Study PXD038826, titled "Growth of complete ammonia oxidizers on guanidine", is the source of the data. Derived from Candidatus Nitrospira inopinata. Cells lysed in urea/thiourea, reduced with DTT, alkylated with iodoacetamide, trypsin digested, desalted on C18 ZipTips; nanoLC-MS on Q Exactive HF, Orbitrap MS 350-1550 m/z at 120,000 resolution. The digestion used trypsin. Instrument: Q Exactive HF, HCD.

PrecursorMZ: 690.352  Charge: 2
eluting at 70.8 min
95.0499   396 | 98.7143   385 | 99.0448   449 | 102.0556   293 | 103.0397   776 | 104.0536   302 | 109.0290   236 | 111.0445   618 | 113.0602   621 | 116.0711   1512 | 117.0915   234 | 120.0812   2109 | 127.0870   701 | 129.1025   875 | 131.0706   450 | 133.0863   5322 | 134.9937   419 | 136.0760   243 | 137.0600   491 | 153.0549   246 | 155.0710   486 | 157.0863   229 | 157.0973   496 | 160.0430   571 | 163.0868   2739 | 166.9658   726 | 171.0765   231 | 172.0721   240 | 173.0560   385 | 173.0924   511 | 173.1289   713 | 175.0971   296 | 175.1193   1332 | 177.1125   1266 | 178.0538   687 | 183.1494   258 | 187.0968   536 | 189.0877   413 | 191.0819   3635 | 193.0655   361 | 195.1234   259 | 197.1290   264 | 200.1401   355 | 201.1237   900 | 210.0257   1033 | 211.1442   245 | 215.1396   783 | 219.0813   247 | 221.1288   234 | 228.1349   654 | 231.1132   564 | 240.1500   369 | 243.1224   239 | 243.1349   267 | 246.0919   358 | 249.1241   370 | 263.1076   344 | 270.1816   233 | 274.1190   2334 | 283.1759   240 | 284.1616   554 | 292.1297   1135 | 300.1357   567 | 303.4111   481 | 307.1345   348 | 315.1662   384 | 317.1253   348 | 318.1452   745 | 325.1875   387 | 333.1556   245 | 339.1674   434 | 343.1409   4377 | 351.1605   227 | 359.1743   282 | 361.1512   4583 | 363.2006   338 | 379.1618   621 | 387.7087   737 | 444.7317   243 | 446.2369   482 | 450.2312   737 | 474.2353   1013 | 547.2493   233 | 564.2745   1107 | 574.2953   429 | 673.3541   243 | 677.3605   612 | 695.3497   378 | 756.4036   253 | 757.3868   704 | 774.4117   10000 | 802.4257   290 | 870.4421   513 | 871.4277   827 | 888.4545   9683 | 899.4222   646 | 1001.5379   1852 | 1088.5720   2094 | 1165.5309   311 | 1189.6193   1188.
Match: [Carbamyl]-FTSINPLNSSTR, 0.90
Molecular formula: C58H94N18O21
Theoretical neutral mass: 1378.6841 Da
Backbone bonds with an ion: 10 of 11
Protein's organism: Candidatus Nitrospira
Residues the ladder does not order: S10-T11
Peak identities:
ion	m/z
y1	175.1193
y3	363.2006
y4	450.2312
y5	564.2745
y6	677.3605
y7	774.4117
y7 2+	387.7087
y8	888.4545
y8 2+	444.7317
y9	1001.5379
y10	1088.5720
y11	1189.6193
b1	191.0819
b2	292.1297
b3	379.1618
y5-NH3	547.2493
y7-H2O	756.4036
y7-NH3	757.3868
y8-H2O	870.4421
y8-NH3	871.4277
b2-H2O	274.1190
b3-H2O	361.1512
b4-H2O	474.2353
a1	163.0868
int TS-H2O	171.0765
int SI-CO	173.1289
int PL-CO	183.1494
int TS	189.0877
int IN-CO	200.1401
int SI	201.1237
int PL	211.1442
int IN	228.1349
int SIN	315.1662
int INP	325.1875
F immonium	120.0812